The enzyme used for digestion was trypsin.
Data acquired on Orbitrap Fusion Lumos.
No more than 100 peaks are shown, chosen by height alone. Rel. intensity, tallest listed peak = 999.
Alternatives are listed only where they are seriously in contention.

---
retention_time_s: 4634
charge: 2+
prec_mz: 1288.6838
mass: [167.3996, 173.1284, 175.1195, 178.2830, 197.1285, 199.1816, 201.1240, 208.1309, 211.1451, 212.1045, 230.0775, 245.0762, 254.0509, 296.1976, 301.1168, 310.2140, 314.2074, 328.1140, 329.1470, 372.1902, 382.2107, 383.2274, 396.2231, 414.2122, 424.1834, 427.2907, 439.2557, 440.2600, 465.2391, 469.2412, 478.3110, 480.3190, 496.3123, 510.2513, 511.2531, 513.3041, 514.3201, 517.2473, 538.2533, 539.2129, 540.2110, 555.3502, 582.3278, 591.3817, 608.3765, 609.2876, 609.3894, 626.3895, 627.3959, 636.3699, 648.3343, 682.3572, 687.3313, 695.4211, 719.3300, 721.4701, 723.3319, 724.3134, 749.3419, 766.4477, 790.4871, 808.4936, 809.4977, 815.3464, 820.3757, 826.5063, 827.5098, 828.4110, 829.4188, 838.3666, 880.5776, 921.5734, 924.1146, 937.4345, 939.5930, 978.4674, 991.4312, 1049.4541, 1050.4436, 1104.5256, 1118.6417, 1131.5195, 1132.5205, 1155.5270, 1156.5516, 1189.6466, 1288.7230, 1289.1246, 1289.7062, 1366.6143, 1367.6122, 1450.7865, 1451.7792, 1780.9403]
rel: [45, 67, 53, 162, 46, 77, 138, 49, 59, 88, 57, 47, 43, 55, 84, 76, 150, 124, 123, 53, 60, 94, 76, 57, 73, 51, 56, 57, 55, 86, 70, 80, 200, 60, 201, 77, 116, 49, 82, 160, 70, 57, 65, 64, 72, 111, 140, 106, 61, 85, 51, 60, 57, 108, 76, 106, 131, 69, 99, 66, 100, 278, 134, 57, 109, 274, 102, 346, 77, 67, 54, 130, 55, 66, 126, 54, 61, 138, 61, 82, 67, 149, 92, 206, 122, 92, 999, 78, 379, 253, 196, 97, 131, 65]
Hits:
- TVLLSIQALLSAPNPDDPLANDVAE - 0.90
Mods: none
Molecular formula: C113H186N28O40
Calculated mass: 2575.3381 Da
Mass error: +5.8 ppm
Measured neutral mass: 2575.353 Da
Peptide ends: one end was not made by the enzyme
Residues the ladder does not order: T1-V2, I6-A8, L10-A12, P13-N14, P15-D17, P18-E25
Peak assignments:
828.4110: y8
1155.5270: y11
1366.6143: y13
201.1240: b2
314.2074: b3
427.2907: b4
514.3201: b5
826.5063: b8
939.5930: b9
296.1976: b3-H2O
496.3123: b5-H2O
609.3894: b6-H2O
808.4936: b8-H2O
921.5734: b9-H2O
173.1284: a2
301.1168: internal AND
328.1140: internal PDD
329.1470: internal NDV
396.2231: internal PLAN
424.1834: internal PNPD
511.2531: internal PLAND
538.2533: internal PDDPL
539.2129: internal PNPDD
609.2876: internal PDDPLA
540.2110: internal PNPDD 13C
809.4977: b8-H2O 13C
827.5098: b8 13C
829.4188: y8 13C
1367.6122: y13 13C